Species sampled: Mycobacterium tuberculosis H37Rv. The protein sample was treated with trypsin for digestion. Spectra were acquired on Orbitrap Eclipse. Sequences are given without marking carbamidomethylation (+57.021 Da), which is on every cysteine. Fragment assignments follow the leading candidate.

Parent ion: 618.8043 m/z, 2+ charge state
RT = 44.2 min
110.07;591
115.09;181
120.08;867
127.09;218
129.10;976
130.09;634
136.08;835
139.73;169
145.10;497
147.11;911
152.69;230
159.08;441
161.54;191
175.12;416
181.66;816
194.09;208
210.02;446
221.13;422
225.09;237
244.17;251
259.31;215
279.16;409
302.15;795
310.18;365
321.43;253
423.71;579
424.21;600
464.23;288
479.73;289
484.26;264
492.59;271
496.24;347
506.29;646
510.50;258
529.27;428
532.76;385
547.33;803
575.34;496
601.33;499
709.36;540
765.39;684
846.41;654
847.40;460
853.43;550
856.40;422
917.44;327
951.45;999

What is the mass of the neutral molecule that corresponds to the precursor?
Applying (m/z − 1.00728) × 2 yields 1235.594 Da.

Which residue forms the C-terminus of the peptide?
K, lysine.

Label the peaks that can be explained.
  129.10 y1-H2O
  147.11 y1
  120.08 F immonium
  136.08 Y immonium
  302.15 b3-H2O
  846.41 y7
  130.09 y1-NH3
  424.21 y7++ M+1
  110.07 H immonium
  423.71 y7++
  709.36 y6
  145.10 a2
  856.40 b8
  532.76 y9++
  310.18 y2
  496.24 y4
  917.44 y8

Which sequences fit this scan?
{"ATFAHNVDAYK": "almost certain"}